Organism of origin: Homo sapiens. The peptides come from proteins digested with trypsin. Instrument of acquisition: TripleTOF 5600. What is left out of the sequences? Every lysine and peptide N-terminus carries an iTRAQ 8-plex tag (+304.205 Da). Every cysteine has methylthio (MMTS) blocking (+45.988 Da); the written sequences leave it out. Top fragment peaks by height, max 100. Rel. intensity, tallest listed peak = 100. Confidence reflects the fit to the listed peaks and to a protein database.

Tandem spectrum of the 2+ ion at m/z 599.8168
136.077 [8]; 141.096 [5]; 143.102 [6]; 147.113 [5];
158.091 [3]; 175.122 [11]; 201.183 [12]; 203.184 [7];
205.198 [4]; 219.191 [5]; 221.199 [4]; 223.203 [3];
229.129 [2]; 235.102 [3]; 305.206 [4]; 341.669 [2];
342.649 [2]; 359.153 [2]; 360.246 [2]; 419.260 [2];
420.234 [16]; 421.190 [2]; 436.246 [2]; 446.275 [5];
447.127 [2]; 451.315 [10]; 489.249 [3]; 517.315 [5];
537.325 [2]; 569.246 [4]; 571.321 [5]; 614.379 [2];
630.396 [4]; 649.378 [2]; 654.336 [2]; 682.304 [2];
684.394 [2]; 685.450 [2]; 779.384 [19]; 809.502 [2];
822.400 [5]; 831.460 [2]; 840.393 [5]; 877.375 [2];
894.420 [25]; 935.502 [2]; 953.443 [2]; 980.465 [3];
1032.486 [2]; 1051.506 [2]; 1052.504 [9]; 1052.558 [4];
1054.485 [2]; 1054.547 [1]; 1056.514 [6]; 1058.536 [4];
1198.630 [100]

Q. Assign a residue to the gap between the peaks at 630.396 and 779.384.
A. A residue mass of 148.997, that of cysteine (C) with methylthio (MMTS) blocking, matches the observed gap of 148.988.

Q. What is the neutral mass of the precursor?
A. 1197.619 Da. Working: subtract the proton mass 1.00728 from the m/z, then multiply by 2.

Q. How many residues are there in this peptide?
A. 8 residues in total.

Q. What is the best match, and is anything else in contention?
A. DCLASIAR - 99%

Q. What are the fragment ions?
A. {"y1 +R": 175.122, "y4 +SIA": 446.275, "y5 +A": 517.315, "y6 +L": 630.396, "y7 +C": 779.384, "b1 +D": 420.234, "b2 +C": 569.246, "b5 +LAS": 840.393, "y1-NH3": 158.091, "y2-NH3": 229.129, "a3": 654.336, "p": 1198.630}

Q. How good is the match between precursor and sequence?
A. By calculation the m/z is 599.8149, which means an error of +3.1 ppm.